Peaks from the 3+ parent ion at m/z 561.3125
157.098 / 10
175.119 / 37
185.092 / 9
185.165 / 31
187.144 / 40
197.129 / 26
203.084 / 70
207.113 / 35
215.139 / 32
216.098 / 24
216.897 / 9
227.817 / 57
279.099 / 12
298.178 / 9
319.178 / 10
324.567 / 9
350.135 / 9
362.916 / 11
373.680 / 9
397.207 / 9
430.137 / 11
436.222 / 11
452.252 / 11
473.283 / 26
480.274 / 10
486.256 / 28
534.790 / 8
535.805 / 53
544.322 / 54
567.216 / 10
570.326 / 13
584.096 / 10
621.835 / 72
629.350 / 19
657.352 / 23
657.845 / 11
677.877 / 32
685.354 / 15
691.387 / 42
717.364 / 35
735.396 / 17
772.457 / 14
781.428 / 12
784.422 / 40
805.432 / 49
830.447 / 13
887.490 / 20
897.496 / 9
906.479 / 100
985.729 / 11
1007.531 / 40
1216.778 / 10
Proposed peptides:
1. VLDPLADKLGAAQGASR 90%
Modified residues: none | Formula: C72H124N22O24 | Mass error: -0.1 ppm | Explained intensity: 15% | Precursor neutral mass: 1680.916 Da | Order taken from the database: V1-L2, L5-K8, G10-S16
Peak assignments: y1 175.119, y8 717.364, y14 2+ 677.877, a2 185.165, y13 2+ 629.350, y15 2+ 735.396, y9 830.447, y14 3+ 452.252

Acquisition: The digestion used trypsin. Instrument = Orbitrap Exploris 240.